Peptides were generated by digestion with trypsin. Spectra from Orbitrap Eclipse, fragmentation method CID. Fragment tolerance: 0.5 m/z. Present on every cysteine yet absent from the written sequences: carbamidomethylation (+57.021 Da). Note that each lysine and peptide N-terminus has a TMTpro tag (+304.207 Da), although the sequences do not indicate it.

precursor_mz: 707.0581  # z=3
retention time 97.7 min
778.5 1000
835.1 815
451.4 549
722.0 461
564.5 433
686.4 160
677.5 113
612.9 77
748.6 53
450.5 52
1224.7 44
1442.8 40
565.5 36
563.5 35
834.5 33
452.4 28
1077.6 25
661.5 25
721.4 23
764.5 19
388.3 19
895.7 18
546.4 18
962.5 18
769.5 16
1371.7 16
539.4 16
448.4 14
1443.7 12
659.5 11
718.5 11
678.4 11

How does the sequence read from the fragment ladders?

Precursor at m/z 707.0581 and 3+, hence neutral mass 2118.152 Da.

y-ion ladder, read starting at the C-terminus, from H2O plus a proton (19.018):
y1 451.4: +432.4 = K(+304.21)
y2 564.5: +113.1 = L/I
y3 677.5: +113.0 = L/I
y4 748.6: +71.1 = A
y5 895.7: +147.1 = F
From the final y ion to the whole peptide (MH+): 1223.5 = a stretch of undetermined residues

Reading the b ions from the N-terminus, with a proton (1.007) as the start:
b ion 661.5: +660.5 = a stretch of undetermined residues
b ion 718.5: +57.0 = G
b ion 962.5: +244.0 = a gap that fits D + E, or F + P, or L/I + M, or M(+15.99) + P (order open)
b ion 1077.6: +115.1 = D
b ion 1224.7: +147.1 = F
b ion 1371.7: +147.0 = F
b ion 1442.8: +71.1 = A
Gap from the last b ion to MH+ - H2O: 658.3 = a stretch of undetermined residues

Reading, N- to C-terminus: <gap 660.5>G<gap 244.0>DFFALLK (unresolved stretches are given as masses). L stands for leucine or isoleucine, which have the same mass.

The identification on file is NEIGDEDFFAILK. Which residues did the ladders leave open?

Gap 660.5 -> (tmtpro)-NEI (660.377)
Gap 244.0 -> DE (244.070)
Total: 2118.149 Da calculated, 2118.152 Da from the precursor.

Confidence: firm
Fragment matches: b11^2 = 778.5 | b12^2 = 835.1 | y1 = 451.4 | b10^2 = 722.0 | y2 = 564.5 | b9^2 = 686.4 | y3 = 677.5 | b8^2 = 612.9 | y4 = 748.6 | b8 = 1224.7 | b10 = 1442.8 | y2 M+1 = 565.5 | y1 M+1 = 452.4 | b7 = 1077.6 | b3 = 661.5 | y5 = 895.7 | b6 = 962.5 | b9 = 1371.7 | b10 M+1 = 1443.7 | b4 = 718.5 | y3 M+1 = 678.4